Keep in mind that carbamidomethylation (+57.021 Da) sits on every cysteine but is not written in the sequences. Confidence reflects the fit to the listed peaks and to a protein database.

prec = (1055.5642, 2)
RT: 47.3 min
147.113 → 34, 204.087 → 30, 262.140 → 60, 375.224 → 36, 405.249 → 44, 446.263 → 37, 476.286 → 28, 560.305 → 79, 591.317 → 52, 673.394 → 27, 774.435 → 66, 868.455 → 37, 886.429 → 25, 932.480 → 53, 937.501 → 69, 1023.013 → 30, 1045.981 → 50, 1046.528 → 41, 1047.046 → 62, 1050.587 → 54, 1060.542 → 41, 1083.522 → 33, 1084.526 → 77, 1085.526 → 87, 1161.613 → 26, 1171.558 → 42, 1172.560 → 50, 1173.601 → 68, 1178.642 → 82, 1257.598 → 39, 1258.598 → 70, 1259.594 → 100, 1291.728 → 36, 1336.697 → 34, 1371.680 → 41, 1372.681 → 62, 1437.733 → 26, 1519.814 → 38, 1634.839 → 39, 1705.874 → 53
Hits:
* KYIADNNIQLYTINAIDK 0.99
Explained intensity: 57%
Bond coverage: 14 of 17
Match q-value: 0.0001
Observed mass: 2109.114 Da
Order not shown by the fragments: K1-I3
Assignments: 147.113 y1, 262.140 y2, 375.224 y3, 446.263 y4, 560.305 y5, 673.394 y6, 774.435 y7, 937.501 y8, 1050.587 y9, 1178.642 y10, 1291.728 y11, 1519.814 y13, 1634.839 y14, 1705.874 y15, 405.249 b3, 476.286 b4, 591.317 b5, 932.480 b8, 1060.542 b9, 1336.697 b11, 1437.733 b12, 868.455 b15^2, 1161.613 y10-NH3, 1047.046 prec-NH3^2

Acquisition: Proteins were cut into peptides with trypsin.